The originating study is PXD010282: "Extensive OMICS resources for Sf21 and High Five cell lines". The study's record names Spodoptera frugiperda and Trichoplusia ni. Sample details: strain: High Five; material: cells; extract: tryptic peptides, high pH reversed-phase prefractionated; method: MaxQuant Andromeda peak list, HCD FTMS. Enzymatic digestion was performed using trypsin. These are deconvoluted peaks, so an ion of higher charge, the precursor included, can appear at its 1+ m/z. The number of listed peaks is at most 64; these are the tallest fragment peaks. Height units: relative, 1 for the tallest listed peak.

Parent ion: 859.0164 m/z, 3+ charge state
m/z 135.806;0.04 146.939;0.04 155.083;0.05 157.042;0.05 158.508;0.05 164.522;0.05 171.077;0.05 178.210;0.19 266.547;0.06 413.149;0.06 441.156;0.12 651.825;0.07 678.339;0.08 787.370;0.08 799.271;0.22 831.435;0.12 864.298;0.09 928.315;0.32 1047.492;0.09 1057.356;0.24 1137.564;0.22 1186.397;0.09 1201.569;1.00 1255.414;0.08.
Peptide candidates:
#1 (ac)-M(ox)HNQDDEEESTPGPVDNAWAM(ox)K, fairly high
Modified residues: acetylation on the N-terminus, oxidation on M1 and oxidation on M21 | Matched intensity: 72% | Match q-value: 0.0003 | Protein: KRR1 small subunit processome component (LOC113498520, A0A7E5W170) | Location: 1-22 | Order taken from the database: M1-N3, Q4-D6, S10-T11, P12-G13, P14-K22
Assigned peaks:
m/z 135.806;0.04(unassigned) 146.939;0.04(unassigned) 155.083;0.05(PG internal) 157.042;0.05(unassigned) 158.508;0.05(unassigned) 164.522;0.05(unassigned) 171.077;0.05(unassigned) 178.210;0.19(unassigned) 266.547;0.06(unassigned) 413.149;0.06(unassigned) 441.156;0.12(b3) 651.825;0.07(unassigned) 678.339;0.08(unassigned) 787.370;0.08(y7-CH4SO) 799.271;0.22(b6) 831.435;0.12(unassigned) 864.298;0.09(unassigned) 928.315;0.32(b7) 1047.492;0.09(y9) 1057.356;0.24(b8) 1137.564;0.22(y11-CH4SO) 1186.397;0.09(b9) 1201.569;1.00(y11) 1255.414;0.08(b10-H2O).